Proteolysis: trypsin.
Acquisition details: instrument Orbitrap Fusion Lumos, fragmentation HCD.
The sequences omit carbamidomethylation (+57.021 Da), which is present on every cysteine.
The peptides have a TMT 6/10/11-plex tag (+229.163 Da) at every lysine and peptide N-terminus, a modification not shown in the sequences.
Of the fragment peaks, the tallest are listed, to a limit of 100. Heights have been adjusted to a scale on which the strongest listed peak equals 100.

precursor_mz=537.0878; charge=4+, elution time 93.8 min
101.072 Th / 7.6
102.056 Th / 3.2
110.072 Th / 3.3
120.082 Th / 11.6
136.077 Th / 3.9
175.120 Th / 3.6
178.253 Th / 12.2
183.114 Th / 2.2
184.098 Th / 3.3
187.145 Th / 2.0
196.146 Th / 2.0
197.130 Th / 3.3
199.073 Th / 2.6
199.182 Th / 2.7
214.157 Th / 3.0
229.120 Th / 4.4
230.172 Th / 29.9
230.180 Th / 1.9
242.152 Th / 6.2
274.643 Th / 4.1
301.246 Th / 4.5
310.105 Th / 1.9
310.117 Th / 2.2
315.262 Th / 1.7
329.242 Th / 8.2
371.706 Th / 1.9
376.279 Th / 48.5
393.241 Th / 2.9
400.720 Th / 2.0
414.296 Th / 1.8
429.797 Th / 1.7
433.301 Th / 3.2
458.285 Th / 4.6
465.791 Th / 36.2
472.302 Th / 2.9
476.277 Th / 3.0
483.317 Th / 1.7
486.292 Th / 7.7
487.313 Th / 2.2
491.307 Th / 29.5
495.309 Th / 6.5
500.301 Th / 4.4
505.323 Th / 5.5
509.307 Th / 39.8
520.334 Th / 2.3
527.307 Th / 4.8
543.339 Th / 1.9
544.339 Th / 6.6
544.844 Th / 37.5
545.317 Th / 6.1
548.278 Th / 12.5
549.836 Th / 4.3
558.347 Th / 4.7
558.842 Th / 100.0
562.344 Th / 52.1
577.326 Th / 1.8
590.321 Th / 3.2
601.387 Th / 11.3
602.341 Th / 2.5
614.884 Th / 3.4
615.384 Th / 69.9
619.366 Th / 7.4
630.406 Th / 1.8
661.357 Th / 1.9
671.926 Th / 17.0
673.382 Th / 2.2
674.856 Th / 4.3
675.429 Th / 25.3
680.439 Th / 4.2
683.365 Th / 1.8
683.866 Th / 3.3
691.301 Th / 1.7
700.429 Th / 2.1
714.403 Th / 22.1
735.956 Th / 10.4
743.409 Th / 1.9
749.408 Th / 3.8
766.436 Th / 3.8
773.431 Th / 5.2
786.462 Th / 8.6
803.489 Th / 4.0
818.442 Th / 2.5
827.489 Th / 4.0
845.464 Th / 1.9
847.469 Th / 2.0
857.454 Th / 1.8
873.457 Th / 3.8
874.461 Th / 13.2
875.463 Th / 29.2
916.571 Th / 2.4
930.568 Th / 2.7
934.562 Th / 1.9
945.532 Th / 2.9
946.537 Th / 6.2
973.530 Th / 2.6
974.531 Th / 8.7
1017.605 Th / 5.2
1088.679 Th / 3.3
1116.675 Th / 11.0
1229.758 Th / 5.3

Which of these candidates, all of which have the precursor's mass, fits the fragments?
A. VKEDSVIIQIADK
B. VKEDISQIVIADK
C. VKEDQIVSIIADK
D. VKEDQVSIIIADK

Selected: A, VKEDSVIIQIADK. Tally of matched b and y ions: 17 for A, 8 for B, 9 for C and 9 for D.

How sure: 99%
Annotated peaks: 376.28 y1; 491.31 y2; 562.34 y3; 675.43 y4; 803.49 y5; 916.57 y6; 329.24 b1; 930.57 b4; 465.79 b4 2+; 1017.61 b5; 509.31 b5 2+; 1116.68 b6; 558.84 b6 2+; 1229.76 b7; 615.38 b7 2+; 671.93 b8 2+; 735.96 b9 2+; 544.34 y3-H2O; 545.32 y3-NH3; 786.46 y5-NH3; 393.24 y5-H2O 2+; 500.30 b5-H2O 2+; 549.84 b6-H2O 2+; 301.25 a1; 1088.68 a6; 214.16 internal-IQ-CO; 242.15 internal-IQ; 487.31 internal-KE; 602.34 internal-KED; 101.07 imm(Q); 102.06 imm(E); 230.17 tag ion